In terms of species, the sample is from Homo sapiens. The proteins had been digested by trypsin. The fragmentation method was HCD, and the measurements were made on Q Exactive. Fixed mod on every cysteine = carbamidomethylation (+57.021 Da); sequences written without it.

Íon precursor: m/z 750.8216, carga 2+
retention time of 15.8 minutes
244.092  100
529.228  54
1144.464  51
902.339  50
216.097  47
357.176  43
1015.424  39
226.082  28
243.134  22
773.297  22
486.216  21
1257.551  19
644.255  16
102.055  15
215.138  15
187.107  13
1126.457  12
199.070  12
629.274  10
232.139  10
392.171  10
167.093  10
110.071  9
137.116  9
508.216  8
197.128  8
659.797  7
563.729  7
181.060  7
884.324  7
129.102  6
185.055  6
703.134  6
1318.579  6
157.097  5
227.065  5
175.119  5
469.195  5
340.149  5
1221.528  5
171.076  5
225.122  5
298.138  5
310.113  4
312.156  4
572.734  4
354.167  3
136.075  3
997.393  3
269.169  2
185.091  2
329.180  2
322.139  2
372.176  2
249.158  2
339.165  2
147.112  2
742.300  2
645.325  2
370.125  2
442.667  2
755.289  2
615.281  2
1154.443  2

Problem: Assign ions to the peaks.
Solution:
175.119  y1
232.139  y2
392.171  y3
529.228  y4
644.255  y5
773.297  y6
902.339  y7
1015.424  y8
508.216  y8(2+)
1144.464  y9
572.734  y9(2+)
1257.551  y10
629.274  y10(2+)
244.092  b2
357.176  b3
486.216  b4
755.289  y6-H2O
884.324  y7-H2O
442.667  y7-H2O(2+)
1126.457  y9-H2O
563.729  y9-H2O(2+)
226.082  b2-H2O
227.065  b2-NH3
339.165  b3-H2O
340.149  b3-NH3
469.195  b4-NH3
216.097  a2
329.180  a3
742.300  prec-NH3(2+)
215.138  internal-EI-CO
225.122  internal-EI-H2O
243.134  internal-EI
354.167  internal-EIE-H2O
372.176  internal-EIE
102.055  imm E
110.071  imm H

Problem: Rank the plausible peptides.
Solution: NEIEIEEDHCGR (near certain, 99%)

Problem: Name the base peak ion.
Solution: m/z 244.092 represents b2, namely the first 2 residues (NE), charge 1+.